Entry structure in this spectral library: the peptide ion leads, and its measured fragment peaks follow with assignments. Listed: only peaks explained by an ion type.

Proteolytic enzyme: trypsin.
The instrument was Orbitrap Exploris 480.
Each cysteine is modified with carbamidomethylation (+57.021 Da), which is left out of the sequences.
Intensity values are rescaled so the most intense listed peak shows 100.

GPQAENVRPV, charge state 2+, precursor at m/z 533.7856
1) (127.086,69) "a2"
2) (155.081,54) "b2"
3) (215.138,33) "y2"
4) (226.118,25) "internal PQ"
5) (255.144,18) "a3"
6) (283.138,15) "b3"
7) (371.239,16) "y3"
8) (470.305,15) "y4"
9) (505.274,13) "y9²⁺"
10) (584.350,30) "y5"
11) (713.394,47) "y6"
12) (784.429,100) "y7"
13) (895.470,26) "y8-NH3"
14) (912.491,45) "y8"
Match probability: 99%

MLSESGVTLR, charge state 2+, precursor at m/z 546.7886
1) (158.093,8) "y1-NH3"
2) (173.129,14) "internal LS-CO"
3) (175.119,38) "y1"
4) (187.144,10) "internal TL-CO"
5) (189.087,8) "internal SE-CO"
6) (201.123,15) "internal LS"
7) (215.140,8) "internal TL"
8) (217.082,8) "internal SE"
9) (217.137,86) "a2"
10) (245.132,20) "b2"
11) (389.250,6) "y3"
12) (632.373,30) "y6"
13) (761.415,18) "y7"
14) (830.441,7) "y8-H2O"
15) (848.446,100) "y8"
16) (961.537,15) "y9"
Match probability: 99%

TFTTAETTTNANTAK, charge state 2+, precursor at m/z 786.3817
1) (129.102,32) "y1-H2O"
2) (221.128,100) "a2"
3) (249.123,81) "b2"
4) (332.161,31) "b3-H2O"
5) (719.367,27) "y7"
6) (820.415,34) "y8"
7) (921.471,57) "y9"
8) (1033.488,35) "y10-NH3"
9) (1050.501,73) "y10"
10) (1121.546,62) "y11"
11) (1222.604,50) "y12"
Match probability: 99%

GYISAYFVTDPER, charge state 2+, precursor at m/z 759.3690
1) (120.080,80) "F immonium"
2) (136.075,97) "Y immonium"
3) (173.128,25) "internal IS-CO"
4) (175.118,100) "y1"
5) (193.096,44) "a2"
6) (201.123,50) "internal IS"
7) (221.091,33) "b2"
8) (401.212,94) "y3"
9) (716.357,29) "y6"
10) (863.427,70) "y7"
11) (1026.486,49) "y8"
12) (1097.524,21) "y9"
13) (1184.554,60) "y10"
Match probability: 99%